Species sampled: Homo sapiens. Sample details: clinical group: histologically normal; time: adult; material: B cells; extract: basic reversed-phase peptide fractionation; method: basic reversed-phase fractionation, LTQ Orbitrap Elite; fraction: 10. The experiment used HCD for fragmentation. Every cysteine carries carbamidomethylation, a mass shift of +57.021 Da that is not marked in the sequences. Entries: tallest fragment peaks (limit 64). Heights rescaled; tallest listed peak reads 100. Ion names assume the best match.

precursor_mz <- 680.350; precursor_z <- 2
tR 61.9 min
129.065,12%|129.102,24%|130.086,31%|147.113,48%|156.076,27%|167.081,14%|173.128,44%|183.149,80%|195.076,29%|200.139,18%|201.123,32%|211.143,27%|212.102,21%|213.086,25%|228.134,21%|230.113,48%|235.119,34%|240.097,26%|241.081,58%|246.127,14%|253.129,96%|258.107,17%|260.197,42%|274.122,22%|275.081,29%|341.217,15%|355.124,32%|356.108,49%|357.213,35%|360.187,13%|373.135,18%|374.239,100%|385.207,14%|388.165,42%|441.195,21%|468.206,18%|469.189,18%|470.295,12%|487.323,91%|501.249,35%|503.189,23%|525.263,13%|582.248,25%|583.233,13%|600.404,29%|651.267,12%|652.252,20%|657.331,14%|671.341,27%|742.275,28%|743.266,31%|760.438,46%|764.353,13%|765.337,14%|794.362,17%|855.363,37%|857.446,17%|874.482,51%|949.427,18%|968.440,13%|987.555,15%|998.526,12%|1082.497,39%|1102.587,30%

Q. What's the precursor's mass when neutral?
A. 1358.685 Da, i.e. (m/z − 1.00728) × 2.

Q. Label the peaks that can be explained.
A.
374.24,y(3)
487.32,y(4)
241.08,b(2)-NH3
874.48,y(7)
356.11,b(3)-NH3
230.11,a(2)
147.11,y(1)
760.44,y(6)
260.20,y(2)
388.17,internal-LNC
1082.50,b(9)-H2O
855.36,b(7)-H2O
501.25,internal-LNCI
357.21,y(3)-NH3
355.12,b(3)-H2O
743.27,b(6)-NH3
130.09,y(1)-NH3
1102.59,y(9)
600.40,y(5)
275.08,internal-NC
742.28,b(6)-H2O
671.34,p-H2O^2
240.10,b(2)-H2O
582.25,b(5)-H2O
129.10,y(1)-H2O
503.19,internal-DLNC
274.12,internal-CI
228.13,internal-LN
469.19,b(4)-NH3
468.21,b(4)-H2O
200.14,internal-LN-CO
373.14,b(3)
857.45,y(7)-NH3
258.11,b(2)
987.56,y(8)
341.22,internal-IIN
246.13,internal-CI-CO
583.23,b(5)-NH3
968.44,b(8)-H2O
470.30,y(4)-NH3

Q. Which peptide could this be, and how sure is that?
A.
1. QEDLNCIINLK (confidence 0.99)